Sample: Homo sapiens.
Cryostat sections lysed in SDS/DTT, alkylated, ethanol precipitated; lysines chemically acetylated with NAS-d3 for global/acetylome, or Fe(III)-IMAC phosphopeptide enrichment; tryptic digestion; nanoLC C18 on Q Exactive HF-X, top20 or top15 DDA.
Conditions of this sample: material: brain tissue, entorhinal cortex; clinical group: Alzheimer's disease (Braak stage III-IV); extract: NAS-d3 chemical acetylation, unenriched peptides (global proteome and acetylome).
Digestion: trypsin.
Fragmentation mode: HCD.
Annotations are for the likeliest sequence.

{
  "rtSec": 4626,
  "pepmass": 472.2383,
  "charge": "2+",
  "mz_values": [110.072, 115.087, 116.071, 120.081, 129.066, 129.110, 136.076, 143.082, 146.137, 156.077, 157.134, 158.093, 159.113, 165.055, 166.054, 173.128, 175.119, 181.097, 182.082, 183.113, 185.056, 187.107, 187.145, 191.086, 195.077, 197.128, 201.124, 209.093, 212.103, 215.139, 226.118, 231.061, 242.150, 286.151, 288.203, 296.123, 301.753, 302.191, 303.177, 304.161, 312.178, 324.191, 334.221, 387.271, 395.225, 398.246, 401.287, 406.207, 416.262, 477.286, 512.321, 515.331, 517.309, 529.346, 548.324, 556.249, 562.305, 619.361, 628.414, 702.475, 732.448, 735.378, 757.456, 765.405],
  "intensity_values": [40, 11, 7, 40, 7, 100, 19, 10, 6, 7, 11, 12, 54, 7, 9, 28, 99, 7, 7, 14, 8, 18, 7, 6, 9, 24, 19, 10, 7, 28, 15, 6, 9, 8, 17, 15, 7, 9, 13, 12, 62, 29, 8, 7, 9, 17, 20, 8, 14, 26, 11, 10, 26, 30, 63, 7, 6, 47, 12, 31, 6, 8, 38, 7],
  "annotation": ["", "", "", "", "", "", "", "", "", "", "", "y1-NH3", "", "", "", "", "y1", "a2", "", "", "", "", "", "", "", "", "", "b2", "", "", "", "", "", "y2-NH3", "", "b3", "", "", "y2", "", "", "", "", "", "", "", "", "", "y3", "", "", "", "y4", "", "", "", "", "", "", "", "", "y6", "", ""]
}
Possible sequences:
* (-17.03)-QPSMTLQR: almost certain, 99%
Modifications: cyclisation to pyroglutamate on the N-terminus
Formula: C39H66N12O13S
Precursor mass error: +2.9 ppm
Explained intensity: 17%
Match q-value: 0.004
From protein: Disks large homolog 2 (DLG2, Q15700)
Residues: 404-411
Order not fixed by the main ion series: Q1-P2